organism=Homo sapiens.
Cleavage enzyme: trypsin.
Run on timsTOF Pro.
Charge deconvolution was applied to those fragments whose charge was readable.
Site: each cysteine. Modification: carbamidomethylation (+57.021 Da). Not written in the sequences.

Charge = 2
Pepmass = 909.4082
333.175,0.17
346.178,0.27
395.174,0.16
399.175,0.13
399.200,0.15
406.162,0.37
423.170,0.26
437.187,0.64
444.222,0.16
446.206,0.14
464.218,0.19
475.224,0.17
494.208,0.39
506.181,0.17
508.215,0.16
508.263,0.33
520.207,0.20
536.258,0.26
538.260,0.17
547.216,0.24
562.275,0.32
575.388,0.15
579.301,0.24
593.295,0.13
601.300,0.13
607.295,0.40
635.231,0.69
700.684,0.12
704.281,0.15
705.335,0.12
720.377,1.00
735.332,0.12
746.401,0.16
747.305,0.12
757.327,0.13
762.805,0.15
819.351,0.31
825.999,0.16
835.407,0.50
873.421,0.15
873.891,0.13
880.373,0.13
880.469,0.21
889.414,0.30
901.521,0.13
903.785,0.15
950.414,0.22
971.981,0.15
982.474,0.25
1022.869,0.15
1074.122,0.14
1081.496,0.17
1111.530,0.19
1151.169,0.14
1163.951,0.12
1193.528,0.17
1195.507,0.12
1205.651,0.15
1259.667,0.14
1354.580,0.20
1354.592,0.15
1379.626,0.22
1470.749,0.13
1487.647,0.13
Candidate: LCYVALDFENEMATAA
Posterior probability: 99%
Modifications: only the fixed ones | Mass error: +0.4 ppm | Matched intensity: 39% | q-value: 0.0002
Fragment assignments:
m/z 333.175: y4
m/z 423.170: internal CYV
m/z 437.187: b3
m/z 446.206: y5-H2O
m/z 464.218: y5
m/z 494.208: internal CYVA
m/z 508.263: a4
m/z 520.207: internal FENE
m/z 536.258: b4
m/z 579.301: a5
m/z 607.295: b5
m/z 720.377: b6
m/z 835.407: b7
m/z 982.474: b8
m/z 1111.530: b9
m/z 1193.528: y11-H2O
m/z 1354.592: b11